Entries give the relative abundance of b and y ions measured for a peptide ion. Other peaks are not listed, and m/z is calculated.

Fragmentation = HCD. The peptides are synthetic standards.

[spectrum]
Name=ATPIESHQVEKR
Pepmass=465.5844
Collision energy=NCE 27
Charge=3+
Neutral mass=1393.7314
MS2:
- 173.092 16% <b2>
- 175.119 4% <y1>
- 303.214 9% <y2>
- 330.195 3% <y5++>
- 398.725 3% <y6++>
- 432.257 3% <y3>
- 442.241 10% <y7++>
- 506.762 28% <y8++>
- 531.325 6% <y4>
- 563.304 23% <y9++>
- 611.831 100% <y10++>
- 659.383 6% <y5>
- 796.442 3% <y6>
- 883.474 4% <y7>
- 1012.517 6% <y8>

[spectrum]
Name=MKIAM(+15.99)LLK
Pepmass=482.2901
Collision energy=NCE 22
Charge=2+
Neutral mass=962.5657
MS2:
- 147.113 12% <y1>
- 260.143 40% <b2>
- 260.197 3% <y2>
- 373.227 15% <b3>
- 373.281 2% <y3>
- 416.770 23% <y7++>
- 444.264 2% <b4>
- 520.316 3% <y4>
- 591.353 30% <y5>
- 704.438 100% <y6>
- 817.467 13% <b7>
- 832.532 13% <y7>

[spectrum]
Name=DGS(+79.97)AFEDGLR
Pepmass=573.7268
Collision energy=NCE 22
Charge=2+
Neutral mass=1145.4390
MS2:
- 173.056 7% <b2>
- 175.119 12% <y1>
- 288.203 3% <y2>
- 340.054 12% <b3>
- 345.224 21% <y3>
- 368.685 8% <y6++>
- 411.091 4% <b4>
- 460.251 39% <y4>
- 558.160 6% <b5>
- 589.294 92% <y5>
- 736.362 100% <y6>
- 807.400 25% <y7>

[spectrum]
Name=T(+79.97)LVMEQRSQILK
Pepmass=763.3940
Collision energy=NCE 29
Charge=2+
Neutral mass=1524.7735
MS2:
- 147.113 54% <y1>
- 260.197 73% <y2>
- 373.281 19% <y3>
- 394.174 17% <b3>
- 436.769 10% <y7++>
- 566.811 31% <y9++>
- 616.345 71% <y10++>
- 672.887 62% <y11++>
- 744.473 18% <y6>
- 872.531 29% <y7>
- 1001.574 34% <y8>
- 1132.614 100% <y9>
- 1231.683 21% <y10>

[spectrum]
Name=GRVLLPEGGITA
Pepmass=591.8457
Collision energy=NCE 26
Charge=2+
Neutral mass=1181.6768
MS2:
- 191.103 83% <y2>
- 304.187 3% <y3>
- 411.745 3% <b8++>
- 418.230 2% <y5>
- 440.256 22% <b9++>
- 496.798 15% <b10++>
- 539.366 62% <b5>
- 547.322 58% <b11++>
- 644.325 34% <y7>
- 757.409 5% <y8>
- 765.462 14% <b7>
- 822.483 7% <b8>
- 879.505 71% <b9>
- 992.589 100% <b10>

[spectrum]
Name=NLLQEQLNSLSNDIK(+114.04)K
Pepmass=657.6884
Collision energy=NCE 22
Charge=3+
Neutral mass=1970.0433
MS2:
- 147.113 2% <y1>
- 228.134 27% <b2>
- 341.218 16% <b3>
- 389.251 2% <y2>
- 409.722 3% <y6++>
- 466.264 3% <y7++>
- 469.277 3% <b4>
- 502.335 2% <y3>
- 509.780 2% <y8++>
- 566.801 5% <y9++>
- 598.320 2% <b5>
- 617.362 2% <y4>
- 623.344 3% <y10++>
- 687.373 5% <y11++>
- 726.378 4% <b6>
- 731.405 6% <y5>
- 751.894 14% <y12++>
- 815.923 45% <y13++>
- 818.437 17% <y6>
- 839.462 2% <b7>
- 872.465 100% <y14++>
- 912.976 1% <b15++>
- 929.007 2% <y15++>
- 931.521 4% <y7>
- 953.505 1% <b8>
- 1018.553 4% <y8>
- 1040.537 4% <b9>
- 1132.596 2% <y9>